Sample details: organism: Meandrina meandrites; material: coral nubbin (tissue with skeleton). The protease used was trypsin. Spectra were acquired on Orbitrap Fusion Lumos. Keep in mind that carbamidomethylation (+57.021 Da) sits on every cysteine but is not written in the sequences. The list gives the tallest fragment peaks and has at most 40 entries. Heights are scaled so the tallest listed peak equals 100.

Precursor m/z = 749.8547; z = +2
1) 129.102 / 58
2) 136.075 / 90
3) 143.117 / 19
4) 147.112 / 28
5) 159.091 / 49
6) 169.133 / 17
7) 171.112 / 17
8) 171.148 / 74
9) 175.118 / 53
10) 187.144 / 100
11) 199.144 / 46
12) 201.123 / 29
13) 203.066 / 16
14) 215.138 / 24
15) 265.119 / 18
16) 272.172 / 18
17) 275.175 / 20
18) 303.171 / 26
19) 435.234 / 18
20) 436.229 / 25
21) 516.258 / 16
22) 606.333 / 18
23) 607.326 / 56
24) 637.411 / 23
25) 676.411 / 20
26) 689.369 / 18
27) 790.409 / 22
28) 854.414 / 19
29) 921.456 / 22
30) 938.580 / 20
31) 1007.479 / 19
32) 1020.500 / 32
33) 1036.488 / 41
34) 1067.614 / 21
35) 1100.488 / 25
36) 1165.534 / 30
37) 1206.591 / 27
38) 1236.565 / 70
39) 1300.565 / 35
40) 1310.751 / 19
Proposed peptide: YEWNDDKLYPR
Posterior probability: 99%
Chemical formula: C69H95N17O21
Precursor mass error: +4.0 ppm
Matched intensity: 25%
Backbone bonds with an ion: 6 of 10
Precursor neutral mass: 1497.695 Da
Ions assigned: 175.118 [y1], 272.172 [y2], 435.234 [y3], 676.411 [y5], 1020.500 [y8], 1206.591 [y9], 265.119 [a2], 136.075 [immonium Y], 159.091 [immonium W]